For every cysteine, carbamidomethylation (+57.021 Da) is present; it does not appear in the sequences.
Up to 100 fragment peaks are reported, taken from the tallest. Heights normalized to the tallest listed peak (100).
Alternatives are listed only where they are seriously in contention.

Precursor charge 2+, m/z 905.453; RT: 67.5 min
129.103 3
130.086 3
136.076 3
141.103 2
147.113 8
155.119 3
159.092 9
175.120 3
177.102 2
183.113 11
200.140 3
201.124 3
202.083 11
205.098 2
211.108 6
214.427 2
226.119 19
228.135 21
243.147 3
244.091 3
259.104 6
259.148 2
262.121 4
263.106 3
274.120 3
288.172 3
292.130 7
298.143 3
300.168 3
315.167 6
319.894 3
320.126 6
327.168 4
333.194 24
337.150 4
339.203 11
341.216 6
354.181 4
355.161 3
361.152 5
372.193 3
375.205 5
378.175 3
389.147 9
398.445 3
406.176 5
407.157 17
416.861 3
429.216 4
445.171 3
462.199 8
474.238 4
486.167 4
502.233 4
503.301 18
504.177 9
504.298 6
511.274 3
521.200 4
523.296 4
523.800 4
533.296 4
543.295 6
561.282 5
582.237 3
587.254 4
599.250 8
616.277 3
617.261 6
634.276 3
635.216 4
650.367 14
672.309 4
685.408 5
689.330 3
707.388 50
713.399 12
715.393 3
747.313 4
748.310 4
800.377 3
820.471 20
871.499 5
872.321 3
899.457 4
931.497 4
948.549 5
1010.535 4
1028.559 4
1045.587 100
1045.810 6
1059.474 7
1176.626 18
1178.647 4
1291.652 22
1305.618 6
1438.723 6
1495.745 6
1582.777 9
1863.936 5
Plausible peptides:
  LNSGFDMPQIGFGLWK	99%
Modifications: none; Formula: C85H124N20O22S; Calculated monoisotopic mass: 1808.8920 Da; Bond coverage: 12 of 15; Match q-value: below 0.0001; Organism: Gibberella zeae; Observed mass: 1808.891 Da; Order not fixed by the main ion series: L1-N2, P8-Q9, G13-L14
Peak labels: y9 (1045.587); y6 (707.388); y2 (333.194); y11 (1291.652); b2 (228.135); y7 (820.471); int PQ (226.119); y10 (1176.626); y4 (503.301); int SGFD (407.157); y5 (650.367); int PQI (339.203); int NS (202.083); y14 (1582.777); imm. W (159.092); y1 (147.113); int SGF (292.130); int NSG (259.104); y12 (1438.723); y13 (1495.745); b6-17 (617.261); int GFD (320.126); b2-17 (211.108); b3 (315.167); int PQIGF (543.295); int IGFG (375.205); int NSGF (406.176); y9^2 M+1 (523.800); y9^2 (523.296); b5-17 (502.233); b7-18 (747.313); y9-17 (1028.559); int GFG (262.121); b4-18 (354.181); b4-17 (355.161); y1-18 (129.103); int SGF-18 (274.120); b6-18 (616.277); a2 (200.140); b3-17 (298.143); y1-17 (130.086); int FD (263.106); int GF (205.098); int GF-28 (177.102)

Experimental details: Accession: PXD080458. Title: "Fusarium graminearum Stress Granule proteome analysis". Biological source: Fusarium graminearum. The study characterises heat shock-induced stress granule-like structures in the wheat pathogen Fusarium graminearum, using purification followed by RNA-seq and proteomics. Proteins in the stress granule-enriched fraction were compared with whole-cell lysate under heat shock to find putative stress granule components, such as the mRNA export factor FgYra1. Stress granule-enriched fraction separated by SDS-PAGE; bands excised and trypsin digested; EASY-nLC-1000 with PepMap C18, 90 min gradient; Q Exactive, positive mode, data-dependent top-10 HCD. Sample conditions: extract: stress granule-enriched fraction. Cleaved with trypsin. Instrument used: Q Exactive.